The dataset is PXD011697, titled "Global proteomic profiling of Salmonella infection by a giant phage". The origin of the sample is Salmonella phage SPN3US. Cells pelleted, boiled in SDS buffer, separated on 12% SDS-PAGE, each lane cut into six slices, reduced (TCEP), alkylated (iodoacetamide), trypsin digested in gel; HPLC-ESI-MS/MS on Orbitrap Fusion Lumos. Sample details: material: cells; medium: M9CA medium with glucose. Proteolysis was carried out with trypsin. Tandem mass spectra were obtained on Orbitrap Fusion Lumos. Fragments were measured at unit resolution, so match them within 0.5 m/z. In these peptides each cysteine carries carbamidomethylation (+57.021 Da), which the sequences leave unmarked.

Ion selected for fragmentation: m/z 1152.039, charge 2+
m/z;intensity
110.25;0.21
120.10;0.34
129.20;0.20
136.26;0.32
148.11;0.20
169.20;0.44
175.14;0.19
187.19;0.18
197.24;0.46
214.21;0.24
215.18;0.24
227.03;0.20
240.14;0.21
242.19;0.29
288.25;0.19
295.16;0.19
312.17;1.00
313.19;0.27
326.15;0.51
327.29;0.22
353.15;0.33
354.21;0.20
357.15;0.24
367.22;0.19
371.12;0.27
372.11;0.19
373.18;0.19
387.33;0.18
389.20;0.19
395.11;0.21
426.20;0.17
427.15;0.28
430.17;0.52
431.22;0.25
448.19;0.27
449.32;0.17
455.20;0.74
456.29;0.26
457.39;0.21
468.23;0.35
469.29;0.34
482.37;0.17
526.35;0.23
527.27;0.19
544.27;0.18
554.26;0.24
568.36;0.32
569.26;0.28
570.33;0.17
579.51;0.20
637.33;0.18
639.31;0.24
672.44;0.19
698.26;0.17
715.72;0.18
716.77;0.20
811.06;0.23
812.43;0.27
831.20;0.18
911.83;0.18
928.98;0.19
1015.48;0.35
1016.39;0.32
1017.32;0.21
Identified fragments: imm. F at 120.10; y(1) at 148.11; b(2) at 240.14; b(3) at 353.15; y(4) at 448.19; b(4) at 468.23; y(9) at 1015.48
Putative IDs:
- (pyro)-QKLDSWFSELAPVEEIQDGE	0.90
Mods: cyclisation to pyroglutamate on the N-terminus
Monoisotopic mass: 2302.0641 Da
Matched intensity: 12%
Measured neutral mass: 2302.063 Da